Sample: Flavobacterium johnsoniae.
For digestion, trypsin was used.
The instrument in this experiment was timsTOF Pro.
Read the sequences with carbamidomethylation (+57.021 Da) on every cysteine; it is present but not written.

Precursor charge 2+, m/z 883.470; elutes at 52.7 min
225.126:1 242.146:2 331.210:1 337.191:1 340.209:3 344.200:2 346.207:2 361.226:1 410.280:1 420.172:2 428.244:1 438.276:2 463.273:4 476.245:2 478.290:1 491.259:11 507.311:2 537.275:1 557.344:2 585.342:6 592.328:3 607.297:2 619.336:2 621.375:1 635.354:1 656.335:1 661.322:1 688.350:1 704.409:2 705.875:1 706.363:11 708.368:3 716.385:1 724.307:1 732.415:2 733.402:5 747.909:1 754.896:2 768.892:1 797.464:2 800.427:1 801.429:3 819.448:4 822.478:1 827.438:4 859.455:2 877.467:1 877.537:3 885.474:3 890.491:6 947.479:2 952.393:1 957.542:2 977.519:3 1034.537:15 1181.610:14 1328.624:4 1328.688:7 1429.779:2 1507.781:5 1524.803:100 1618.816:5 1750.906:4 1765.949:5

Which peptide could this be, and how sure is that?
IQPVFFGSALNNFGVR - 99%

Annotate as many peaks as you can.
1524.803 y14 | 1034.537 y10 | 1181.610 y11 | 706.363 y6 | 1328.688 y12 | 585.342 b5 | 890.491 y8 | 1765.949 p | 1507.781 y14-NH3 | 819.448 y7 | 977.519 y9 | 592.328 y5 | 732.415 b6 | 242.146 b2 | 344.200 internal-PVF | 438.276 b4 | 557.344 a5 | 410.280 a4 | 225.126 b2-NH3 | 705.875 y13-NH3(2+) | 331.210 y3 | 656.335 y12-NH3(2+)

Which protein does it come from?
Peptide chain release factor 3 (prfC, A0A1M6S857), residues 249 to 264.

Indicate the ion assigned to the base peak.
m/z 1524.803 represents y14, namely the last 14 residues (PVFFGSALNNFGVR), charge 1+.